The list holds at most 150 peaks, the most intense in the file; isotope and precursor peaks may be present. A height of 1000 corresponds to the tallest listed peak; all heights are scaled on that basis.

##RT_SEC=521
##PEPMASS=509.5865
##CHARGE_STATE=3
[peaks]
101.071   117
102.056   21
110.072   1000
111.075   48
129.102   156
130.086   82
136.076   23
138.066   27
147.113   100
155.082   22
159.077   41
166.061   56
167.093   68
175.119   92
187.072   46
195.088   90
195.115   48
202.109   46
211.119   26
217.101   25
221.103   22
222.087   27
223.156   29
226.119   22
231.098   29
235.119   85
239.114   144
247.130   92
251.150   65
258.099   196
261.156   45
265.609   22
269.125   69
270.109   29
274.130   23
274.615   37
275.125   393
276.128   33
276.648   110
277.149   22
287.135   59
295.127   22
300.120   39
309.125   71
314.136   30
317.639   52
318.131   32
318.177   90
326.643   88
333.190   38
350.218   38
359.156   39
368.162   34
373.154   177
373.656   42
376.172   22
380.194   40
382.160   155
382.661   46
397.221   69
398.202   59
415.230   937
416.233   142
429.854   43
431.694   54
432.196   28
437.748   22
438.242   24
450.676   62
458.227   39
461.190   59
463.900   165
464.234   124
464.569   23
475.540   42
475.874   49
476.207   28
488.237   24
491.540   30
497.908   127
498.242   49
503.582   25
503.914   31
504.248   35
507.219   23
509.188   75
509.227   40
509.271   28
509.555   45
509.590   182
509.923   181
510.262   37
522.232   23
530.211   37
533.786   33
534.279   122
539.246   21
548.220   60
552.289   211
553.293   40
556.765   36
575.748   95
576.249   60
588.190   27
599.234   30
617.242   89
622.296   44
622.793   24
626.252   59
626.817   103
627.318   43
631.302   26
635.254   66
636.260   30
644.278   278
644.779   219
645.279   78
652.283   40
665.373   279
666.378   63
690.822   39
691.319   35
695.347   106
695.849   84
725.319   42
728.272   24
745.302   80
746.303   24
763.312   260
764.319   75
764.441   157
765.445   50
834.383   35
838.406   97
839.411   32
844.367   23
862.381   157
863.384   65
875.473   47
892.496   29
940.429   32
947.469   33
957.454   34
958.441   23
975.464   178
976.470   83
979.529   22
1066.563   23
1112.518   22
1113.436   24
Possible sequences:
* HHGESSQVLHPGNK, firm, 99%
Modifications: none; Theoretical neutral mass: 1525.7386 Da; Matched intensity: 72%; Backbone bonds with an ion: 12 of 13; Taxon: Homo sapiens; Stretches of unproven order: G3-E4
Fragment annotation:
imm(Q) 101.07
imm(E) 102.06
imm(H) 110.07
imm(H) isotope 111.08
y1-H2O 129.10
y1-NH3 130.09
b2^2+ 138.07
y1 147.11
internal-PG 155.08
internal-GE-CO 159.08
internal-HG-CO 167.09
internal-GE 187.07
internal-HG 195.09
internal-LH-CO 223.16
b4^2+ 231.10
internal-HP 235.12
a2 247.13
internal-LH 251.15
y2 261.16
b5-H2O^2+ 265.61
internal-PGN 269.13
b5^2+ 274.62
b2 275.13
b2 isotope 276.13
y5^2+ 276.65
y5^2+ isotope 277.15
b6-H2O^2+ 309.13
b3-H2O 314.14
b6^2+ 318.13
y3 318.18
y6^2+ 333.19
internal-VLH 350.22
b7-H2O^2+ 373.15
b7-H2O^2+ isotope 373.66
b7^2+ 382.16
b7^2+ isotope 382.66
y4-H2O 397.22
y4-NH3 398.20
y4 415.23
y4 isotope 416.23
b8^2+ 431.69
b8^2+ isotope 432.20
y8-NH3^2+ 438.24
b4 461.19
y13^3+ 463.90
y13^3+ isotope 464.23
y13^3+ 2nd isotope 464.57
b9^2+ 488.24
precursor-H2O^3+ 503.58
precursor-NH3^3+ 503.91
precursor-NH3^3+ isotope 504.25
precursor^3+ 509.59
precursor^3+ isotope 509.92
precursor^3+ 2nd isotope 510.26
b5-H2O 530.21
y10^2+ 533.79
b5 548.22
y5 552.29
y5 isotope 553.29
b10^2+ 556.77
b6-H2O 617.24
y12^2+ 626.82
y12^2+ isotope 627.32
b6 635.25
b6 isotope 636.26
y6 665.37
y6 isotope 666.38
b13^2+ 690.82
b13^2+ isotope 691.32
y13^2+ 695.35
y13^2+ isotope 695.85
b7-H2O 745.30
b7-H2O isotope 746.30
b7 763.31
b7 isotope 764.32
y7 764.44
y7 isotope 765.45
a8 834.38
b8-H2O 844.37
b8 862.38
b8 isotope 863.38
y8-NH3 875.47
y8 892.50
a9 947.47
b9-H2O 957.45
b9-NH3 958.44
b9 975.46
b9 isotope 976.47
y9 979.53
y10 1066.56
b10 1112.52

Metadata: Material from Homo sapiens was analysed. Sample conditions: material: blood plasma. Peptide fragmentation: HCD.